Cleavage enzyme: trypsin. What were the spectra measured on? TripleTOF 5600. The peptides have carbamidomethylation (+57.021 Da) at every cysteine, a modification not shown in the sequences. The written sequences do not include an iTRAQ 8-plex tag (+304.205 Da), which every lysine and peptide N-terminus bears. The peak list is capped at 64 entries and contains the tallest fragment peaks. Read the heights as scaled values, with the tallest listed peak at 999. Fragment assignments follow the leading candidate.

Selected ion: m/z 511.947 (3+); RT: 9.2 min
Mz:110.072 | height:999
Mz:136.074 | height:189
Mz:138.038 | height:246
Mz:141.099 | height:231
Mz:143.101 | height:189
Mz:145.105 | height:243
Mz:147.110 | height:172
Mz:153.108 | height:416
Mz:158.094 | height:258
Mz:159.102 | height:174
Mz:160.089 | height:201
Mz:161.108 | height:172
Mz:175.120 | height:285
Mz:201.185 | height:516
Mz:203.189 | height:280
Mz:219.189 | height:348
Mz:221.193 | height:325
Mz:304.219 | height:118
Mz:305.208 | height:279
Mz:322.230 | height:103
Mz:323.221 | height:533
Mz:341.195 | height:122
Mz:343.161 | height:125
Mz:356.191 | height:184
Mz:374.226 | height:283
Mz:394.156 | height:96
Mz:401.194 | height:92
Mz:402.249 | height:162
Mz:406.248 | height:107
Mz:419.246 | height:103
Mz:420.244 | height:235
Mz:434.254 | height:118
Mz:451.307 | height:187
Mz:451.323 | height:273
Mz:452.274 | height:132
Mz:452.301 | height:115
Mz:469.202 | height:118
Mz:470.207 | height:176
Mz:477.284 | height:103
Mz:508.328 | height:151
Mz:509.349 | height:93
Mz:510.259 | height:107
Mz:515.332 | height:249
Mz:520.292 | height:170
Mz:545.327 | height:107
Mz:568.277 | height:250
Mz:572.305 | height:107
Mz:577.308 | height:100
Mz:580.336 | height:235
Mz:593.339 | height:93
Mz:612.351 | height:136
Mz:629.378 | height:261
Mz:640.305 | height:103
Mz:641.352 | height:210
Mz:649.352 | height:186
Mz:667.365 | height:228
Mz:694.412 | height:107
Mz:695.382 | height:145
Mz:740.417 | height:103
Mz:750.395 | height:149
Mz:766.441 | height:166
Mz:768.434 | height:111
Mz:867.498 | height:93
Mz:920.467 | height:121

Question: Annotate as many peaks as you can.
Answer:
y(1)	175.120
y(3)	402.249
y(4)	515.332
y(5)	629.378
y(6)	766.441
y(7)	867.498
y(7)(2+)	434.254
b(1)	452.274
b(2)	580.336
b(3)	667.365
b(4)	768.434
b(6)(2+)	510.259
y(1)-NH3	158.094
y(5)-NH3	612.351
b(3)-H2O	649.352
b(4)-H2O	750.395
imm(H)	110.072

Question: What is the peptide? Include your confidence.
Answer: FQSTHNIQVR 99%

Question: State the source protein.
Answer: Pyruvate kinase (DS421_19g676130, A0A6B9VHT6), residues 567 to 576.

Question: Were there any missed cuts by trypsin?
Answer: Zero missed sites.

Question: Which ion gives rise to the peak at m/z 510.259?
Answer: The ion observed at m/z 510.259 is b(6)(2+). It represents the first 6 residues (FQSTHN), charge 2+.

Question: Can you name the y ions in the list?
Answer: y1, y3, y4, y5, y6 and y7.